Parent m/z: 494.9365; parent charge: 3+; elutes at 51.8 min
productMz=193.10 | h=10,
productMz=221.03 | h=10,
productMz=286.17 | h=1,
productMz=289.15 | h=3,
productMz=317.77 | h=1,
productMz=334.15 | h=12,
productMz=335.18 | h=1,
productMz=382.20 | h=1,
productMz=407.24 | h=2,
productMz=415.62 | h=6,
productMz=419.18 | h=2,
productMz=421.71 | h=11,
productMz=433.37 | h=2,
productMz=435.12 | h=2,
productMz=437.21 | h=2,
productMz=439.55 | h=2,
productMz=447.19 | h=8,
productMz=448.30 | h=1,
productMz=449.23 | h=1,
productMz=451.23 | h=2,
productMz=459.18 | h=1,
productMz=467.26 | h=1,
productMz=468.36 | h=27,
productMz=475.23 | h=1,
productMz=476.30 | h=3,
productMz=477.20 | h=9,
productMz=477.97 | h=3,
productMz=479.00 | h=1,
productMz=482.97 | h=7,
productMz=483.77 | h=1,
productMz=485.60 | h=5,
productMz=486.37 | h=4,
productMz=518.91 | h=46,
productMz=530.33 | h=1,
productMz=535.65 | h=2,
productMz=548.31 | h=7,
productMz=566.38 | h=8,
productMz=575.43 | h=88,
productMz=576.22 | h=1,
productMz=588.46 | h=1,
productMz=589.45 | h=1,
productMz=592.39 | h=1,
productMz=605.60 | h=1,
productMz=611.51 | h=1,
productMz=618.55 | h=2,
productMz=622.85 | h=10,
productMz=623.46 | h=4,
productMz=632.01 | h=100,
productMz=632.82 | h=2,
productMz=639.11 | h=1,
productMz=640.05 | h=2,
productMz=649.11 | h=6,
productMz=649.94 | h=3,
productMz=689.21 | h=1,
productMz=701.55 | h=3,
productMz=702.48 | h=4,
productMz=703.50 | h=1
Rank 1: GYLLTGDEAFLKR 99%
Modified residues: none
Elemental formula: C68H107N17O20
Precursor mass error: -0.1 ppm
Matched intensity: 77%
Bonds covered: 4 of 12
Neutral mass: 1481.788 Da
What each peak is: 468.36 [y8++] | 518.91 [y9++] | 575.43 [y10++] | 632.01 [y11++] | 421.71 [y11+++] | 221.03 [b2] | 334.15 [b3] | 447.19 [b4] | 548.31 [b5] | 566.38 [y10-H2O++] | 622.85 [y11-H2O++] | 193.10 [a2] | 448.30 [b4 13C]

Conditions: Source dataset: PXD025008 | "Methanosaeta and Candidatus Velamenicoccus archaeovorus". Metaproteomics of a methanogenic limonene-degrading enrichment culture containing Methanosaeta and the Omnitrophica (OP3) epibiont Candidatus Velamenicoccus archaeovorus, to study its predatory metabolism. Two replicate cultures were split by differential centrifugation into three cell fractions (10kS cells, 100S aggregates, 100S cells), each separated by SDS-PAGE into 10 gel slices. Conditions of this sample: run type: fraction series; organism: Methanosaeta and Candidatus Velamenicoccus archaeovorus (enrichment culture); material: cells; medium: methanogenic medium with limonene as carbon source; extract: 10 000 S pellet (10kS cells); fraction: gel slice 01. The digest was prepared with trypsin. Mass spectrometer LTQ Orbitrap Velos, fragmentation CID. MS2 resolution: low (0.5 m/z tolerance).